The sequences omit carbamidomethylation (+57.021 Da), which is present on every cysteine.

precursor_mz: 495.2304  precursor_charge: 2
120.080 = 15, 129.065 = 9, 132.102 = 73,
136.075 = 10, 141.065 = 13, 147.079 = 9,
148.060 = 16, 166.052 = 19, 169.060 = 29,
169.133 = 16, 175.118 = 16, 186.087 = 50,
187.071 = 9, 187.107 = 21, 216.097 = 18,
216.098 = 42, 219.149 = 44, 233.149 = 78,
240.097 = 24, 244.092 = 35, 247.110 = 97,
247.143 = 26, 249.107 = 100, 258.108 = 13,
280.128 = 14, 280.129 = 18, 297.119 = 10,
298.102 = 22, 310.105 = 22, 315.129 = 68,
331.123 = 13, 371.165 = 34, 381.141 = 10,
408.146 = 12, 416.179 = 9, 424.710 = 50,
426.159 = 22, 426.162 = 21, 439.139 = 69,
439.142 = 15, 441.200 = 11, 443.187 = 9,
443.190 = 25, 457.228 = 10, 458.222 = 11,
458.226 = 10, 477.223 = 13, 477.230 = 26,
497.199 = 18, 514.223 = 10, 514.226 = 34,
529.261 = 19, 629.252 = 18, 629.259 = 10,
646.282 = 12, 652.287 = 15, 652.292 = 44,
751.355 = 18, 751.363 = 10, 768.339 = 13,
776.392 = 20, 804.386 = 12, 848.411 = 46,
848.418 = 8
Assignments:
ion	m/z
y1	132.102
b2-NH3	169.060
b2	186.087
y2	233.149
b3-H2O	297.119
b3-NH3	298.102
b3	315.129
internal ADQT	416.179
b4-NH3	426.162
b4	443.187
y4-H2O	458.226
b5-NH3	497.199
b5	514.226
y5-H2O	529.261
b6	629.252
Peptide matches:
1. ANEQADQTL 0.99
Molecular formula: C39H64N12O18
Bond coverage: 7 of 8
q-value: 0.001
Precursor neutral mass: 988.446 Da
Peptide ends: one end was not made by the enzyme
Order not shown by the fragments: A1-N2

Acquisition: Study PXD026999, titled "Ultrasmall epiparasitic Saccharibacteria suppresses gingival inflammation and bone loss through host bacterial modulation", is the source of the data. Sample species: Schaalia odontolytica. Conditions of this sample: material: cell wall; medium: brain heart infusion (BHI) broth; time: 24 h growth; extract: mutanolysin-released cell wall proteins. The proteins underwent trypsin digestion. The experiment used Orbitrap Fusion as its mass spectrometer.